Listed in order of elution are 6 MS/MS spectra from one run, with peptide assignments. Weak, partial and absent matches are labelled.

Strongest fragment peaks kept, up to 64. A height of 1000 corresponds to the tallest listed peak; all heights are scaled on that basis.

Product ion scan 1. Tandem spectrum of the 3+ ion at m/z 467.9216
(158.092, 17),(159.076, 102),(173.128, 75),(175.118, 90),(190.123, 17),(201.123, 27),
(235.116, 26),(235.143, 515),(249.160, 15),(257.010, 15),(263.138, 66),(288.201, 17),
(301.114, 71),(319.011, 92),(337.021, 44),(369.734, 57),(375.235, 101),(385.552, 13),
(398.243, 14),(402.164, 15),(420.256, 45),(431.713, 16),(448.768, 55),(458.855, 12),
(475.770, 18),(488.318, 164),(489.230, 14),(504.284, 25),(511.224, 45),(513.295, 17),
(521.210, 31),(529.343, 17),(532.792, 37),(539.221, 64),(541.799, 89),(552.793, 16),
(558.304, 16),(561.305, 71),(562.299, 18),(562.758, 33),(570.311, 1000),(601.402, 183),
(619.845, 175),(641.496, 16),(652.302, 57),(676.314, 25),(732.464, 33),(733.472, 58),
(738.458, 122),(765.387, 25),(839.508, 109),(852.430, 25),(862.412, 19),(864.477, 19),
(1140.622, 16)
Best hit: YVGGE[Carbamidomethyl]THIISIR, 0.75
Peak annotations: y10^2 570.31, a2 235.14, y5 601.40, y11^2 619.85, y4 488.32, y6 738.46, y7 839.51, y3 375.24, y1 175.12, y9^2 541.80, IS-CO internal 173.13, y10-H2O^2 561.31, GGE[Carbamidomethyl] internal 301.11, b2 263.14, y6^2 369.73, y7^2 420.26, y9-H2O^2 532.79, IS internal 201.12, y8-H2O^2 504.28, y2 288.20, y1-NH3 158.09, GGE[Carbamidomethyl]T internal 402.16

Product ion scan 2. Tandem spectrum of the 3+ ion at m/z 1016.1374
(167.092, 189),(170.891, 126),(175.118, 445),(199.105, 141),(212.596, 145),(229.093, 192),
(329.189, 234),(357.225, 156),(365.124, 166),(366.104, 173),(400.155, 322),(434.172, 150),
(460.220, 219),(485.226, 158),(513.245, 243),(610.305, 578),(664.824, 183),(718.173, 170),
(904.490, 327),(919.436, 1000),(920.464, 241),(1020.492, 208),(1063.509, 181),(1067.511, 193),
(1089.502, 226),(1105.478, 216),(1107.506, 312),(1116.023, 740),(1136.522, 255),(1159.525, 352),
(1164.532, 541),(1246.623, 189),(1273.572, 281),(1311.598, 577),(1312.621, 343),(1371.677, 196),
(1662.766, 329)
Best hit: NNGNISESPPSSSIGFFFGSTPPDSH[Carbamidomethyl]GPR, 0.70
Peak annotations: y8 919.44, y21^2 1116.02, y5 610.31, y12 1311.60, y11 1164.53, y1 175.12, y22^2 1159.53, y15 1662.77, b4 400.16, y10 1107.51, b5 513.25, y3 329.19, y10-H2O 1089.50, y8^2 460.22, y9 1020.49, y20^2 1067.51, b2 229.09, TP internal 199.11

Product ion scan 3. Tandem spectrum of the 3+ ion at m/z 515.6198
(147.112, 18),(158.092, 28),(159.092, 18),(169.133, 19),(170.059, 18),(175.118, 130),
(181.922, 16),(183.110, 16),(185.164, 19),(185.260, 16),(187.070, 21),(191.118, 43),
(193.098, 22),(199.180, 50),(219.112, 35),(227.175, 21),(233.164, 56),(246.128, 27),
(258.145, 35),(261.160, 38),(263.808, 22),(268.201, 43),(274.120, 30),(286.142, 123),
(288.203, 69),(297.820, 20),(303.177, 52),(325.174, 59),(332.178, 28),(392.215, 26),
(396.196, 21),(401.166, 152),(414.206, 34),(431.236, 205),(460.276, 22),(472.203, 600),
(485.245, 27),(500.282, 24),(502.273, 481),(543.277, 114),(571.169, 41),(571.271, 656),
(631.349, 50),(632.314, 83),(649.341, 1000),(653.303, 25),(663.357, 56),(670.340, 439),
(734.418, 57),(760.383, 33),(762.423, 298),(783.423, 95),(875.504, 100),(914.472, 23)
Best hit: [Carbamidomethyl]-VEDAVVLIFAQQR, 0.70
Peak annotations: y5 649.34, b5 571.27, b4 472.20, y4 502.27, b6 670.34, y6 762.42, y3 431.24, b3 401.17, y1 175.12, b2 286.14, a5 543.28, y7 875.50, b7 783.42, y5-NH3 632.31, y5^2 325.17, IF-CO internal 233.16, y2 303.18, LI-CO internal 199.18, FA-CO internal 191.12, IF internal 261.16, a2 258.15, FA internal 219.11, y3-NH3 414.21, y1-NH3 158.09, y4-NH3 485.25, LI internal 227.18, DA internal 187.07

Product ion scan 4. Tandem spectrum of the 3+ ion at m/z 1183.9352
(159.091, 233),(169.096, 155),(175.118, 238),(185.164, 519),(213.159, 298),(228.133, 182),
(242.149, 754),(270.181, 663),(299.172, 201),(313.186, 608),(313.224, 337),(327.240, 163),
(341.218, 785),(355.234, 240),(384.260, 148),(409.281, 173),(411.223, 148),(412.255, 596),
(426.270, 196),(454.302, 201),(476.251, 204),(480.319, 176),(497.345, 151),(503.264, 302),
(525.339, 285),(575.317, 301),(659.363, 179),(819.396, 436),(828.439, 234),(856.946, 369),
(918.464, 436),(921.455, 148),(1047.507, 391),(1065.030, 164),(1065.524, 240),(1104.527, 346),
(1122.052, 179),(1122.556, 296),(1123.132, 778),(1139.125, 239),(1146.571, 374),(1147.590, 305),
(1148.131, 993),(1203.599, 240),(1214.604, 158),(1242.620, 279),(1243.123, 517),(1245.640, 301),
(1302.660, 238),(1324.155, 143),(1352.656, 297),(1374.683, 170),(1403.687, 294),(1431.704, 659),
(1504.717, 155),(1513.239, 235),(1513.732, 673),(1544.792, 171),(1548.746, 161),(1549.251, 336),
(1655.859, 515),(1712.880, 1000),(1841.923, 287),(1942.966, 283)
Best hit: VIGALAYGTGYGALNWTEPALE[Carbamidomethyl]VVEVC[Carbamidomethyl]RPC[Carbamidomethyl]VK, 0.40 or VIGALAYGTGYGALNWTE[Carbamidomethyl]PALEVVEVC[Carbamidomethyl]RPC[Carbamidomethyl]VK, 0.15 or VIGALAYGTGYGALNWTEPALEVVE[Carbamidomethyl]VC[Carbamidomethyl]RPC[Carbamidomethyl]VK, 0.05
The site of the modification is ambiguous.
Peak annotations for the leading candidate: y14 1712.88, b4 341.22, IGA internal 242.15, y26^2 isotope 1513.73, b3 270.18, y11 1431.70, GALA internal 313.19, a2 185.16, y21^2 isotope 1243.12, y7 918.46, y6 819.40, y8 1047.51, y9 1146.57, y14^2 856.95, a4 313.22, y27^2 isotope 1549.25, y4 503.26, y10 1245.64, b2 213.16, y23^2 1352.66, y18^2 isotope 1122.56, y15 1841.92, b6 525.34, y16 1942.97, y21^2 1242.62, y17^2 isotope 1065.52, IGAL internal 355.23, y26^2 1513.24, Imm-W 159.09, ALN internal 299.17, b5 454.30, LN internal 228.13, y18^2 1122.05, y5 659.36, y12 1544.79, y17^2 1065.03, y27^2 1548.75, PA internal 169.10, y26-NH3^2 1504.72, a6 497.35, EPAL internal 411.22, y22^2 1324.16

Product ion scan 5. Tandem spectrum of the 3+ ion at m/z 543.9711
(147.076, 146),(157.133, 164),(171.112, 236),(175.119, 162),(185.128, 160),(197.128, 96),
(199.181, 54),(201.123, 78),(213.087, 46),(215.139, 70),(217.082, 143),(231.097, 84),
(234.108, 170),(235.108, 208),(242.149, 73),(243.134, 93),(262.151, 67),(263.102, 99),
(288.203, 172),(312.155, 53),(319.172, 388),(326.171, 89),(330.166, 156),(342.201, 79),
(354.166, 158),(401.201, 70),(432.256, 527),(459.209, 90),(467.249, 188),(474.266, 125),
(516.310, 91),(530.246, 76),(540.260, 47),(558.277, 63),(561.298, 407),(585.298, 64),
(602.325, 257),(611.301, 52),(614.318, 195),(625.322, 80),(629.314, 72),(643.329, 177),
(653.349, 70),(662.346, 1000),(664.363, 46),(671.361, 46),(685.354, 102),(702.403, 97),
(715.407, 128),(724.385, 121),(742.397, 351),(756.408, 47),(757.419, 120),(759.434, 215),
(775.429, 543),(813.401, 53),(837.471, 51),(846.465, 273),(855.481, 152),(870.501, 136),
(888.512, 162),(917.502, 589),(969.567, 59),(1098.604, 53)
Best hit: LASELEVLLTEIGSR, 0.99
Peak annotations: y6 662.35, y7 775.43, y4 432.26, y5 561.30, y3 319.17, b7 742.40, IG internal 171.11, b6 643.33, a2 157.13, y8 888.51, y1 175.12, b2 185.13, SEL internal 330.17, b8 855.48, SE internal 217.08, y8-H2O 870.50, b7-H2O 724.39, y7-H2O 757.42, LT-H2O internal 197.13, EL internal 243.13, SELE internal 459.21, TE internal 231.10, b6-H2O 625.32, LEV internal 342.20, LT internal 215.14, b4 401.20, y2 262.15, y9-H2O 969.57, y10-H2O 1098.60, SEL-H2O internal 312.16, b8-H2O 837.47, TE-H2O internal 213.09, y12-NH3^2 671.36

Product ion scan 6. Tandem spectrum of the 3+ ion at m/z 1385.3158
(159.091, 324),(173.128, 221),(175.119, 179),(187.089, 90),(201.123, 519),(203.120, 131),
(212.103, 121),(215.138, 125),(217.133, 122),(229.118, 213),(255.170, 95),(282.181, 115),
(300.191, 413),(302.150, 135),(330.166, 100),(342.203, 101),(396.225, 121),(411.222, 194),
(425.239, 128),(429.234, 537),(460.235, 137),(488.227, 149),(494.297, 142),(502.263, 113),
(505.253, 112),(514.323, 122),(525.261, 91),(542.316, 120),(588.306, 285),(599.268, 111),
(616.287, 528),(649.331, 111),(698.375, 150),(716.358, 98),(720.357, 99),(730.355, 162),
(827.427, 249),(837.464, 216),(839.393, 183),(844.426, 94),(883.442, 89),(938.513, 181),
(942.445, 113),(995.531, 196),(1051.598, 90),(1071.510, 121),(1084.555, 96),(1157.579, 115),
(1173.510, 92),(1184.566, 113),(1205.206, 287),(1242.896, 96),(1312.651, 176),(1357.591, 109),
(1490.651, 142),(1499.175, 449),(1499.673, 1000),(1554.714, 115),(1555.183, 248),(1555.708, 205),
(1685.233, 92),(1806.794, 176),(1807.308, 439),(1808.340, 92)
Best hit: SLVELPFGWQPGIQEGAADWDEDWDKLEDEGFTFVK, 0.90
Peak annotations: y26^2 isotope 1499.67, b4 429.23, PFGWQ internal 616.29, b2 201.12, y26^2 1499.18, y31^2 isotope 1807.31, b3 300.19, Imm-W 159.09, y7 827.43, a2 173.13, b4-H2O 411.22, y31^2 1806.79, y6 698.38, PFGW internal 488.23, y4 494.30, y26-NH3^2 1490.65, PFG internal 302.15, a5 514.32, y9 1071.51, QPGI internal 396.23, b5 542.32, b3-H2O 282.18, y27-NH3^2 1554.71, b10 1157.58, y8 942.45, y10 1184.57, LVE internal 342.20, PGIQE internal 525.26

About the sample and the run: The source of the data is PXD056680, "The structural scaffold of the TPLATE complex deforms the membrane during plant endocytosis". The sample was sourced from Arabidopsis thaliana. Proteins were cut into peptides with trypsin.